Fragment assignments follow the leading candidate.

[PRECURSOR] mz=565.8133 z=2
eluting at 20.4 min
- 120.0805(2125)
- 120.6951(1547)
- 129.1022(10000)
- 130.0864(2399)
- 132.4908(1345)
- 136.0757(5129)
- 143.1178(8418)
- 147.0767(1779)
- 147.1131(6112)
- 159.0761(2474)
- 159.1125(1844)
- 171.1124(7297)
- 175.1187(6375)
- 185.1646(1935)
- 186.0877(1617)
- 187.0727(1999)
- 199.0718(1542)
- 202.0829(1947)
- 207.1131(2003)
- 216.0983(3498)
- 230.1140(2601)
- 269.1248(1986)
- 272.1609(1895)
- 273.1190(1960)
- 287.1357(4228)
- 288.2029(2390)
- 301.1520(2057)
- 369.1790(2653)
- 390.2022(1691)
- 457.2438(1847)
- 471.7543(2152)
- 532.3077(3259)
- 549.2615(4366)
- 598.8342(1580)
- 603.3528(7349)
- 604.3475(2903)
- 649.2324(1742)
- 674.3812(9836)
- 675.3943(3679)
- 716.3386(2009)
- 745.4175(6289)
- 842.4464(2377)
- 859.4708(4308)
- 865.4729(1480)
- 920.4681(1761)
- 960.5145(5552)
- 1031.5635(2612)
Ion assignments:
- y1-H2O, 129.10
- y7, 674.38
- a2, 143.12
- y6, 603.35
- b2, 171.11
- y8, 745.42
- y1, 147.11
- y10, 960.51
- y9, 859.47
- int. ATN, 287.14
- int. TN, 216.10
- y5, 532.31
- b4-NH3, 369.18
- y11, 1031.56
- int. AAS, 230.11
- int. AS, 159.08
- y1-NH3, 130.09
- y9-NH3, 842.45
- y10-H2O 2+, 471.75
- int. AAAS, 301.15
- int. ATN-H2O, 269.12
- int. ASN, 273.12
- int. SN, 202.08
- b3, 272.16
- b5, 457.24
- int. NA, 186.09
Candidate peptides:
  VATNAAASNALK: very strong
Mods: none
Elemental formula: C47H83N15O17
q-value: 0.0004
Precursor neutral mass: 1129.612 Da
Residues the ladder does not order: S8-L11

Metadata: The sample: organism: Turritopsis sp; material: early stolon; treatment: mechanical injury. The digestion used trypsin. MS/MS on LTQ Orbitrap, fragmentation by HCD.